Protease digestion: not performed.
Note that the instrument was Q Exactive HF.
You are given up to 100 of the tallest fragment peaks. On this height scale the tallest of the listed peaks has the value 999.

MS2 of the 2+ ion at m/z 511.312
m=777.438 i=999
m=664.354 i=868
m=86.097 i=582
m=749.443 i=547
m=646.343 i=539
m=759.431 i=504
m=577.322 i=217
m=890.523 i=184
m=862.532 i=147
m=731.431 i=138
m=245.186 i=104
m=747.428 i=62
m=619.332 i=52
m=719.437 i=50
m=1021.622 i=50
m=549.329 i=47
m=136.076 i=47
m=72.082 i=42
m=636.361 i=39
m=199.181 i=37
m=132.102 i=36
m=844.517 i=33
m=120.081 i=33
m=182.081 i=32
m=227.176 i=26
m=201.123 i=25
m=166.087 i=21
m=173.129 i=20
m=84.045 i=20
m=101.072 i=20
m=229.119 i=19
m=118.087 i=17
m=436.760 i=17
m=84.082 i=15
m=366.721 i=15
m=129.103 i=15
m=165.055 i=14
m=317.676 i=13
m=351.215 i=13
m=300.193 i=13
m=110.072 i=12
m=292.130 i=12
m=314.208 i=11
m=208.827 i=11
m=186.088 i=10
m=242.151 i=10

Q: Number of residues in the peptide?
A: 9 residues in total.

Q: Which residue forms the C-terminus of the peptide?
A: L/I, leucine or isoleucine.

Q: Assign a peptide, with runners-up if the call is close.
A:
1. SPRVHSLIL 0.99

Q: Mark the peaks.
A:
mz,ion
72.08,Imm-V
86.10,Imm-L/I
110.07,Imm-H
132.10,y1
173.13,int. SL-CO
201.12,int. SL
227.18,y2-H2O
245.19,y2
314.21,int. SLI
436.76,b8-H2O++
549.33,a5
577.32,b5
636.36,a6
646.34,b6-H2O
664.35,b6
749.44,a7
759.43,b7-H2O
777.44,b7
862.53,a8
890.52,b8
1021.62,prec

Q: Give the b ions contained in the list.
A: b5, b6, b7 and b8.